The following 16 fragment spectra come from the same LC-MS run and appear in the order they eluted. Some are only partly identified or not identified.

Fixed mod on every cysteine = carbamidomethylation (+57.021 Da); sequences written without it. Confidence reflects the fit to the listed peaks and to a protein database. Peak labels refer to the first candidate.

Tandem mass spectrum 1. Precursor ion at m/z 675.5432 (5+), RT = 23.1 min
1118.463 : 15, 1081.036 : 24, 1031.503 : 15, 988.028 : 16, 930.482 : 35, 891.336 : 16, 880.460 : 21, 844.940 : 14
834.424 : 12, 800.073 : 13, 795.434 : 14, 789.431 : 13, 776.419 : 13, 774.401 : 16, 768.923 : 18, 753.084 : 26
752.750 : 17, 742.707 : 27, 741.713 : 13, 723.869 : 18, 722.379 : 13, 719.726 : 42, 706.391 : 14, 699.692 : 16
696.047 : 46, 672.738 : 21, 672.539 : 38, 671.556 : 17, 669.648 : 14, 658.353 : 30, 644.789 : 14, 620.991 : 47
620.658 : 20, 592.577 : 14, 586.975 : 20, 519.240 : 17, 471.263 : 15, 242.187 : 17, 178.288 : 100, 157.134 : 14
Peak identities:
* 723.869 = y12++
* 586.975 = y15+++
* 930.482 = y16++
* 620.658 = y16+++
* 658.353 = y17+++
* 696.047 = y18+++
* 719.726 = y19+++
* 752.750 = y20+++
* 795.434 = y21+++
* 891.336 = b9+
* 1118.463 = b11+
* 753.084 = y20+++ isotope
Proposed peptide: DANDTGSTEVQVALLTAQIN(+0.98)HLQGHFAEHKK - 0.50; or DANDTGSTEVQVALLTAQINHLQ(+0.98)GHFAEHKK - 0.15; or anything else - 0.35

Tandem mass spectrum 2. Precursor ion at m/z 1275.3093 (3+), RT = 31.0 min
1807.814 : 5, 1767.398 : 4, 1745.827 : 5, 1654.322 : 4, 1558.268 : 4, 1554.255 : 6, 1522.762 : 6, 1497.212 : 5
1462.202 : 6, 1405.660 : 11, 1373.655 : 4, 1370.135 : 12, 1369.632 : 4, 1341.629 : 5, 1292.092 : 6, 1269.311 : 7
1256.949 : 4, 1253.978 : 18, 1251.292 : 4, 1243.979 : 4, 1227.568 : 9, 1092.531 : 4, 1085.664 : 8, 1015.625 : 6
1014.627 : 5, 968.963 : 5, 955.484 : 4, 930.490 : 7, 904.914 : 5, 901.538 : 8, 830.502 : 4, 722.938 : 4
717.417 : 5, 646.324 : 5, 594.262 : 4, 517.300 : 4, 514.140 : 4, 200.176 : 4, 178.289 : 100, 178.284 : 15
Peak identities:
* 904.914 = y15++
* 968.963 = y16++
* 1227.568 = y20++
* 1292.092 = y21++
* 1341.629 = y22++
* 1370.135 = y23++
* 1405.660 = y24++
* 1462.202 = y25++
* 1554.255 = y27++
* 1654.322 = y29++
* 517.300 = b5+
* 717.417 = b7+
* 830.502 = b8+
* 901.538 = b9+
* 1014.627 = b10+
* 1085.664 = b11+
* 1373.655 = y24-CH4SO++
* 1253.978 = precursor-CH4SO+++
* 1269.311 = precursor-H2O+++
* 646.324 = int. PYQEK
* 1015.625 = b10+ isotope
Proposed peptide: KTSSLSILAIAGVEPYQEKPGEEYM(+15.99)N(+0.98)EAQLAHFR - 0.40; or KTSSLSILAIAGVEPYQEKPGEEYM(+15.99)NEAQ(+0.98)LAHFR - 0.20; or KTSSLSILAIAGVEPYQEKP(+15.99)GEEYMN(+0.98)EAQLAHFR - 0.05; or anything else - 0.35

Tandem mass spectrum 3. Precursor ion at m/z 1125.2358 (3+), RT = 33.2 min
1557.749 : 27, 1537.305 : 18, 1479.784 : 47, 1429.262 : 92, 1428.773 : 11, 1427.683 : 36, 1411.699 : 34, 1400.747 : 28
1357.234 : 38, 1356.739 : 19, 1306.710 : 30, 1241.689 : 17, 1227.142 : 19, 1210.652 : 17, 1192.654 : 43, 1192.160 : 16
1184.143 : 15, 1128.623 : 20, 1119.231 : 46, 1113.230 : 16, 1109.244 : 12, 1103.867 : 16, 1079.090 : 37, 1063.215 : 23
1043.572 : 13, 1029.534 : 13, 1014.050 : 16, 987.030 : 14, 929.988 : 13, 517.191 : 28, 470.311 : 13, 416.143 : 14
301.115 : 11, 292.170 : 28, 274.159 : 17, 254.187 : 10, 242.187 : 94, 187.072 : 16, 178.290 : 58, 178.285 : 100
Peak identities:
* 987.030 = y17++
* 1043.572 = y18++
* 1079.090 = y19++
* 1128.623 = y20++
* 1192.654 = y21++
* 1306.710 = y23++
* 1357.234 = y24++
* 1400.747 = y25++
* 1429.262 = y26++
* 1479.784 = y27++
* 1537.305 = y28++
* 1063.215 = y29+++
* 187.072 = b2+
* 301.115 = b3+
* 416.143 = b4+
* 517.191 = b5+
* 1184.143 = y21-NH3++
* 1119.231 = precursor-H2O+++
Proposed peptide: DANDTGSTEVQVALLTAQIN(+0.98)HLQGHFAEHKK - 0.20; or DANDTGSTEVQVALLTAQ(+0.98)INHLQGHFAEHKK - 0.05; or DANDTGSTEVQVALLTAQINHLQ(+0.98)GHFAEHKK - 0.05; or anything else - 0.70

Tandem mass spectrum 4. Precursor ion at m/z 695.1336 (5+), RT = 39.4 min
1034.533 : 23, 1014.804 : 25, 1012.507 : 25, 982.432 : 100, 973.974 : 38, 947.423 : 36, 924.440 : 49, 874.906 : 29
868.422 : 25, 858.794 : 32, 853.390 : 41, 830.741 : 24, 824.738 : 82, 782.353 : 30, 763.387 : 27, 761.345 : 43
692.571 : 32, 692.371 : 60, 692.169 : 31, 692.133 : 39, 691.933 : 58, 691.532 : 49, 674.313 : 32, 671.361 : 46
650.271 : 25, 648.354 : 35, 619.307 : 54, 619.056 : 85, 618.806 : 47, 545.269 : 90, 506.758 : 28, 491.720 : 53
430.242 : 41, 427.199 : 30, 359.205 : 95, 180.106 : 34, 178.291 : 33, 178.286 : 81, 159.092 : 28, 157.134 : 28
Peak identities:
* 359.205 = y3+
* 180.106 = y3++
* 430.242 = y4+
* 545.269 = y5+
* 674.313 = y6+
* 761.345 = y7+
* 947.423 = y8+
* 874.906 = y15++
* 924.440 = y16++
* 973.974 = y17++
* 763.387 = y20+++
* 830.741 = y21+++
* 782.353 = b6+
* 853.390 = b7+
* 427.199 = b7++
* 982.432 = b8+
* 491.720 = b8++
* 650.271 = b10++
* 1014.804 = b25+++
* 691.532 = precursor-H2O^5
* 159.092 = immonium W
Proposed peptide: LEHLCEAEW(+15.99)DLLVVDEAHHLVWSEDAPSR - 0.85; or anything else - 0.15
Explained intensity: 52%; Order not fixed by the main ion series: L1-E6, D15-V21, P27-R29

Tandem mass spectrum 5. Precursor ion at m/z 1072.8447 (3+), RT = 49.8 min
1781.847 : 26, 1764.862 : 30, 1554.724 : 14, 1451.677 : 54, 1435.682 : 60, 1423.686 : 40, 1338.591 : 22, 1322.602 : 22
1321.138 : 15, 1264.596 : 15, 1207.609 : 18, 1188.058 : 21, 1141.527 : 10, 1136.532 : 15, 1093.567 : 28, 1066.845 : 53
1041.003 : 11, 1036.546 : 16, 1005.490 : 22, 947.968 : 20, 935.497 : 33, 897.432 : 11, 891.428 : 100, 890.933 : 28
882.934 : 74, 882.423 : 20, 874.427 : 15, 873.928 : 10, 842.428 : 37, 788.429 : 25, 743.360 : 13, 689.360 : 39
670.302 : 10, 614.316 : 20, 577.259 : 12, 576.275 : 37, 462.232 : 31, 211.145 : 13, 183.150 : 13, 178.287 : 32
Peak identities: no ion series assigned
Proposed peptide: no peptide assigned

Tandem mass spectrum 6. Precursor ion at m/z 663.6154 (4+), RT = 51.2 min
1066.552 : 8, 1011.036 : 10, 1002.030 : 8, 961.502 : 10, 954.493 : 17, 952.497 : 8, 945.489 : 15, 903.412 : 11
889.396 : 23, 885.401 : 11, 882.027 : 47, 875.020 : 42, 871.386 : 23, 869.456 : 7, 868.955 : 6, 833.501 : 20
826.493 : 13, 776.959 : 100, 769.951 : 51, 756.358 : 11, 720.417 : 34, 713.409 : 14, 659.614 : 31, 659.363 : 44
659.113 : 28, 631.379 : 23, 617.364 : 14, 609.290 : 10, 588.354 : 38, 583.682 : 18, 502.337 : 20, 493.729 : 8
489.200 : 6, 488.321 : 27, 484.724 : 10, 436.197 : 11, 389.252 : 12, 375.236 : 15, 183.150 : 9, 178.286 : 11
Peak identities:
* 375.236 = y3+
* 488.321 = y4+
* 631.379 = y5+
* 720.417 = y12++
* 776.959 = y13++
* 833.501 = y14++
* 882.027 = y15++
* 588.354 = y15+++
* 889.396 = b7+
* 493.729 = b8++
* 954.493 = b16++
* 1011.036 = b17++
* 609.290 = b5-H2O+
* 756.358 = b6-H2O+
* 871.386 = b7-H2O+
* 436.197 = b7-H2O++
* 484.724 = b8-H2O++
* 945.489 = b16-H2O++
* 1002.030 = b17-H2O++
* 659.113 = precursor-H2O++++
* 659.363 = precursor-NH3++++
* 489.200 = int. PEFD
* 659.614 = precursor-NH3++++ isotope
Proposed peptide: E(+14.02)EKPEFDPILLRPVDDLE(+14.02)LTVR - 0.10; or EE(+14.02)KPEFDPILLRPVDDLE(+14.02)LTVR - 0.10; or EEKPE(+14.02)FDPILLRPVDDLE(+14.02)LTVR - 0.10; or anything else - 0.70

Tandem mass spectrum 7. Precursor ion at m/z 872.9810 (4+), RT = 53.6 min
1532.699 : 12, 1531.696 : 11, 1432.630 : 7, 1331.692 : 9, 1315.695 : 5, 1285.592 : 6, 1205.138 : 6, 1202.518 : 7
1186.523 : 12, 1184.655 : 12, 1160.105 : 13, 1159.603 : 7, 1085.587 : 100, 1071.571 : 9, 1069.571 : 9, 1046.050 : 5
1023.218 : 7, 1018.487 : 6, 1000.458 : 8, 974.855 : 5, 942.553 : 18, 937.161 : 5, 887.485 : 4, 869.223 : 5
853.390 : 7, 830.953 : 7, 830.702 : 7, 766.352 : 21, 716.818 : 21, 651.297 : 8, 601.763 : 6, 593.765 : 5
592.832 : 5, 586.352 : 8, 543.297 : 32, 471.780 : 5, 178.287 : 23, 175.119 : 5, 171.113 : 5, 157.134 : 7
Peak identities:
* 942.553 = y8+
* 471.780 = y8++
* 586.352 = y10++
* 1046.050 = y18++
* 171.113 = b2+
* 1159.603 = b21++
* 1331.692 = y23-H2O++
* 1160.105 = b21++ isotope
Proposed peptide: VAIANVLKEE(+14.02)GFIEDFKVEGDTKPELELTLK - 0.15; or VAIANVLKE(+14.02)EGFIEDFKVEGDTKPELELTLK - 0.15; or anything else - 0.70

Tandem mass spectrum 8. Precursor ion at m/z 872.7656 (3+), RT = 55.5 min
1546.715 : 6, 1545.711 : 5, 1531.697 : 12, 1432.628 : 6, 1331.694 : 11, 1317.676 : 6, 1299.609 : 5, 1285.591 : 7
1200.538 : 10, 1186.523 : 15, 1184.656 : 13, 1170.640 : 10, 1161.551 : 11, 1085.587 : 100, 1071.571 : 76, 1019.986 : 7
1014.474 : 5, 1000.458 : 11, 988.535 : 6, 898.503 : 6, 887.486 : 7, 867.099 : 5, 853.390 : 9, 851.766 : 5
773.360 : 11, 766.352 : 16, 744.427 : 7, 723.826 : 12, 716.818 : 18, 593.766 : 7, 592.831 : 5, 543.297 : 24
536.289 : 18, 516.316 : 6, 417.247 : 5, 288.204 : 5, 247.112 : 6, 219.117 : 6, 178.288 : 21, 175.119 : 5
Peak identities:
* 175.119 = y1+
* 288.204 = y2+
* 417.247 = y3+
* 516.316 = y4+
* 744.427 = y6+
* 887.486 = y7+
* 988.535 = y8+
* 1085.587 = y9+
* 543.297 = y9++
* 1184.656 = y10+
* 592.831 = y10++
* 1331.694 = y11+
* 853.390 = b7+
* 1000.458 = b8+
* 1186.523 = b10+
* 593.766 = b10++
* 1285.591 = b11+
* 1432.628 = b12+
* 716.818 = b12++
* 1531.697 = b13+
* 766.352 = b13++
* 219.117 = int. VM(+15.99)-CO
* 247.112 = int. VM(+15.99)
Proposed peptide: LHNMEDLFGEVM(+15.99)VPTE(+14.02)EVVEIR - 0.85; or anything else - 0.15
Explained intensity: 58%; Order not fixed by the main ion series: L1-L7, G9-E10, E17-V18

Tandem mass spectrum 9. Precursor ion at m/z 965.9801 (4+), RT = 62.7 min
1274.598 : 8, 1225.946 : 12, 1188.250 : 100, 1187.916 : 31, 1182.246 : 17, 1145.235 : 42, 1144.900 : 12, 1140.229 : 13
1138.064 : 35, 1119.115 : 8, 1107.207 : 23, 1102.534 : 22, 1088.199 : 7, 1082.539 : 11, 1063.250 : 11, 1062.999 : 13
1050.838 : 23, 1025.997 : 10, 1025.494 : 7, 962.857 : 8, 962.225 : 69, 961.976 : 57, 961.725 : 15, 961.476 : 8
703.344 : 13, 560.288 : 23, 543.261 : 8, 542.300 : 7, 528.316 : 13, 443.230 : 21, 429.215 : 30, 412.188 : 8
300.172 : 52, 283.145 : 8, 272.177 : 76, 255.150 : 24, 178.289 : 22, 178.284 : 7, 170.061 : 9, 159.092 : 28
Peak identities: no ion series assigned
Proposed peptide: unknown

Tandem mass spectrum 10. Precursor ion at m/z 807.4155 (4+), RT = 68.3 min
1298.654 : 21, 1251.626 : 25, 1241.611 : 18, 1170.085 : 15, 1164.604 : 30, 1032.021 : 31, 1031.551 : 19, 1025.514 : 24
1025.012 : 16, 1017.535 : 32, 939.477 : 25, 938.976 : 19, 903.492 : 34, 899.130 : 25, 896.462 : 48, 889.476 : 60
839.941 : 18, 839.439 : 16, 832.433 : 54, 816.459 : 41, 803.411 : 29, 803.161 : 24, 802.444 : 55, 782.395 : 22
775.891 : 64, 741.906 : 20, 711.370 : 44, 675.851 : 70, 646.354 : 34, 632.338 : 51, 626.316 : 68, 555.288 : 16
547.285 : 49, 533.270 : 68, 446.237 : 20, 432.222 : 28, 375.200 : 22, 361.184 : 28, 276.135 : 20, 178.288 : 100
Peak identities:
* 361.184 = y3+
* 432.222 = y4+
* 533.270 = y5+
* 632.338 = y6+
* 802.444 = y8+
* 889.476 = y9+
* 1017.535 = y10+
* 1164.604 = y11+
* 782.395 = y14++
* 938.976 = y17++
* 1251.626 = b11+
* 626.316 = b11++
* 675.851 = b12++
* 711.370 = b13++
* 775.891 = b14++
* 832.433 = b15++
* 555.288 = b15+++
* 896.462 = b16++
* 1032.021 = b18++
* 1241.611 = b22++
* 446.237 = b8-NH3++
* 803.161 = precursor-NH3++++
* 276.135 = int. QF
* 803.411 = precursor-NH3++++ isotope
* 939.477 = y17++ isotope
Proposed peptide: KHEIISEAEAE(+14.02)VAEIQE(+14.02)QFQSGLVTAGER - 0.20; or KHE(+14.02)IISEAEAEVAEIQE(+14.02)QFQSGLVTAGER - 0.20; or KHEIISEAE(+14.02)AEVAEIQE(+14.02)QFQSGLVTAGER - 0.20; or KHEIISE(+14.02)AEAEVAEIQE(+14.02)QFQSGLVTAGER - 0.20; or anything else - 0.20

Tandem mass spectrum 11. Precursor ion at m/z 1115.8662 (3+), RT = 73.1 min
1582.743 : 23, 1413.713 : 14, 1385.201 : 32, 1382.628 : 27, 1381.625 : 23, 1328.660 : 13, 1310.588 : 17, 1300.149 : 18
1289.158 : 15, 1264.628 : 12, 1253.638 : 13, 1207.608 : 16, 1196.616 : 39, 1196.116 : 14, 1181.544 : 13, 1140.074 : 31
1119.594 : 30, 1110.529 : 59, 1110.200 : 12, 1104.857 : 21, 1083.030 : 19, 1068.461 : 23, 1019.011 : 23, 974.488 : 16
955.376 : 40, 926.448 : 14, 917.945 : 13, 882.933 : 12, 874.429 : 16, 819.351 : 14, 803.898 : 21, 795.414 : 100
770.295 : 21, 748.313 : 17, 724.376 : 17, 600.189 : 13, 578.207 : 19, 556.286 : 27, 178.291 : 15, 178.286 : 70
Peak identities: no ion series assigned
Proposed peptide: not identified

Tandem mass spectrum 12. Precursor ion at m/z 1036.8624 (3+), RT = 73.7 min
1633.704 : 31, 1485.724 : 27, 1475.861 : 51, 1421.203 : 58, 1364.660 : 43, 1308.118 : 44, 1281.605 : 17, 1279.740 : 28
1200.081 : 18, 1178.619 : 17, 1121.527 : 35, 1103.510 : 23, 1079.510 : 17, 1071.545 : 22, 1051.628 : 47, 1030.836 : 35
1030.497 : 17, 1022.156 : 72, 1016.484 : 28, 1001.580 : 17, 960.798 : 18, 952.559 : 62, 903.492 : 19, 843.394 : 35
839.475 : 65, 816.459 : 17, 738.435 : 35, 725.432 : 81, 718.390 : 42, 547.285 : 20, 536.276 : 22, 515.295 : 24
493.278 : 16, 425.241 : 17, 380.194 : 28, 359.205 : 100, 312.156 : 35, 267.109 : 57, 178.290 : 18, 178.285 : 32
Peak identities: no ion series assigned
Proposed peptide: none found

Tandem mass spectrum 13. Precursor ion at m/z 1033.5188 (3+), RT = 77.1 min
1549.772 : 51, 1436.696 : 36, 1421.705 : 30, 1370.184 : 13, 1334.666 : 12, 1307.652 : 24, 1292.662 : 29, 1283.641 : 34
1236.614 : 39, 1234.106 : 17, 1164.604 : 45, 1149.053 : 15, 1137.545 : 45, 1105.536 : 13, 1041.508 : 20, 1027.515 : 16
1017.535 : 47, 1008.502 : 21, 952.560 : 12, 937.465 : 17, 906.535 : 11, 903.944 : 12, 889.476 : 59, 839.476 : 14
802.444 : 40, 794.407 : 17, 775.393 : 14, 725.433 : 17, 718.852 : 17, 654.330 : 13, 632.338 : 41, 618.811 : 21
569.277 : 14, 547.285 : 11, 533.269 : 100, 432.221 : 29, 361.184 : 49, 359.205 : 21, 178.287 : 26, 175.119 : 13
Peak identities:
* 175.119 = y1+
* 361.184 = y3+
* 432.221 = y4+
* 533.269 = y5+
* 632.338 = y6+
* 802.444 = y8+
* 889.476 = y9+
* 1017.535 = y10+
* 1164.604 = y11+
* 1292.662 = y12+
* 1421.705 = y13+
* 794.407 = b7+
* 937.465 = b8+
* 1008.502 = b9+
* 1137.545 = b10+
* 569.277 = b10++
* 1236.614 = b11+
* 618.811 = b11++
* 1307.652 = b12+
* 654.330 = b12++
* 1436.696 = b13+
* 718.852 = b13++
* 1549.772 = b14+
* 775.393 = b14++
* 903.944 = b16++
* 1041.508 = b18++
* 1105.536 = b19++
* 1149.053 = b20++
* 1234.106 = b22++
* 1283.641 = b23++
* 1027.515 = precursor-H2O+++
Proposed peptide: HE(+14.02)IISEAE(+14.02)AEVAEIQEQFQSGLVTAGER - 0.40; or HEIISE(+14.02)AE(+14.02)AEVAEIQEQFQSGLVTAGER - 0.40; or anything else - 0.20

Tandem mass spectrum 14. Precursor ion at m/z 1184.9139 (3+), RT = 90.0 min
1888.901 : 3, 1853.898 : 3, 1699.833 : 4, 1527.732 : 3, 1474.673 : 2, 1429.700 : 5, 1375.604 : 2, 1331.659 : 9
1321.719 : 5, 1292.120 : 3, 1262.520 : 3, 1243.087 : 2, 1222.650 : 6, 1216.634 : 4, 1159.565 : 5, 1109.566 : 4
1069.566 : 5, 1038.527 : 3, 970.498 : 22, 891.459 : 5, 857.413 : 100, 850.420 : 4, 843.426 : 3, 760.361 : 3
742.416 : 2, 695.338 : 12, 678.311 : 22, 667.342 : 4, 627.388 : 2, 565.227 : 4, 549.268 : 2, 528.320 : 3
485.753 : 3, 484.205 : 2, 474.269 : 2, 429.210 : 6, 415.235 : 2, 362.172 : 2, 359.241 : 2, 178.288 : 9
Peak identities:
* 359.241 = y3+
* 474.269 = y4+
* 760.361 = y7+
* 857.413 = y8+
* 429.210 = y8++
* 970.498 = y9+
* 485.753 = y9++
* 1069.566 = y10+
* 1216.634 = y11+
* 1331.659 = y12+
* 1699.833 = y16+
* 850.420 = y16++
* 1429.700 = y27++
* 695.338 = b7+
* 891.459 = b9+
* 1038.527 = b10+
* 1109.566 = b11+
* 1222.650 = b12+
* 1321.719 = b13+
* 1853.898 = b18+
* 565.227 = b6-NH3+
* 678.311 = b7-NH3+
* 667.342 = a7+
* 362.172 = int. VDF
* 415.235 = int. PVFA
* 484.205 = int. PDGVD
* 528.320 = int. PVFAI
* 627.388 = int. PVFAIV
Proposed peptide: EAN(-17.03)NLGIPVFAIVDTNSDPDGVDFVIPGNDDAIR - 0.20; or EANN(-17.03)LGIPVFAIVDTNSDPDGVDFVIPGNDDAIR - 0.20; or anything else - 0.60

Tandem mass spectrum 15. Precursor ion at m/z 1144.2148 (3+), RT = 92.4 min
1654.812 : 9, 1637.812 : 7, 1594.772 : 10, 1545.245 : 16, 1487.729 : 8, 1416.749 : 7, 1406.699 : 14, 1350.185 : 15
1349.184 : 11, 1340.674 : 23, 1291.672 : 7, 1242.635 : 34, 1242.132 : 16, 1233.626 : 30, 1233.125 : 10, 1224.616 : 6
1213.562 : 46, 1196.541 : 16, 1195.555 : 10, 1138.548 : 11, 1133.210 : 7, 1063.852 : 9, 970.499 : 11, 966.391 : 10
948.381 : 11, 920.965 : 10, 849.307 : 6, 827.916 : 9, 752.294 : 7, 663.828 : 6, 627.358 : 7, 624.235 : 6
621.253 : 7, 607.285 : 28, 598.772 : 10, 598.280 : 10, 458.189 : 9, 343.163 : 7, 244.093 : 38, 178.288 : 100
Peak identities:
* 1213.562 = y10+
* 607.285 = y10++
* 663.828 = y11++
* 1654.812 = y15+
* 827.916 = y15++
* 920.965 = y17++
* 970.499 = y18++
* 1242.132 = y23++
* 1291.672 = y24++
* 244.093 = b2+
* 343.163 = b3+
* 458.189 = b4+
* 621.253 = b5+
* 752.294 = b6+
* 849.307 = b7+
* 948.381 = b8+
* 1195.555 = y10-H2O+
* 1196.541 = y10-NH3+
* 598.280 = y10-H2O++
* 598.772 = y10-NH3++
* 1233.125 = y23-H2O++
* 1233.626 = y23-NH3++
* 1138.548 = precursor-NH3+++
* 1242.635 = y23++ isotope
Proposed peptide: DQVDYMD(-18.01)VSTQQVVSVGASLIPFLEHDDANR - 0.35; or anything else - 0.65

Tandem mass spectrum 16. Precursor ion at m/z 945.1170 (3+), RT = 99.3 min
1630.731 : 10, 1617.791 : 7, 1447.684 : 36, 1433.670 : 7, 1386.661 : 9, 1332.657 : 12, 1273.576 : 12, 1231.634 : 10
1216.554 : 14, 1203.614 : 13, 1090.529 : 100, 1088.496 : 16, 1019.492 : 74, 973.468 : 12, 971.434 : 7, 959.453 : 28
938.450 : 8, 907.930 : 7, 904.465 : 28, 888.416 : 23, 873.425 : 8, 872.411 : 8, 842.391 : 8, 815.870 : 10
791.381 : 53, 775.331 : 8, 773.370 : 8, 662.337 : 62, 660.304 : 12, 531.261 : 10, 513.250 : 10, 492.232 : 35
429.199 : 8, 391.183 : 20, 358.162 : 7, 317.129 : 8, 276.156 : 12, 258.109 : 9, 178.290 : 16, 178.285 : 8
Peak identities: no ion series assigned
Proposed peptide: no confident match

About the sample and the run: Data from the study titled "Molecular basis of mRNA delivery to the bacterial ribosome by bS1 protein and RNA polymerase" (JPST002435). The sample originates from Escherichia coli. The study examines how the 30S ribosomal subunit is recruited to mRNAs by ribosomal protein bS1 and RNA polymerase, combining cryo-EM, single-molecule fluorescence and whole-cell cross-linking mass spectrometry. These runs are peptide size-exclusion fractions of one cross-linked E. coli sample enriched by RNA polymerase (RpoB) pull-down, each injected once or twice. Sample details: fraction: peptide SEC fraction 6. The digest was prepared with trypsin. Instrument = Orbitrap Fusion Lumos; fragmentation = HCD.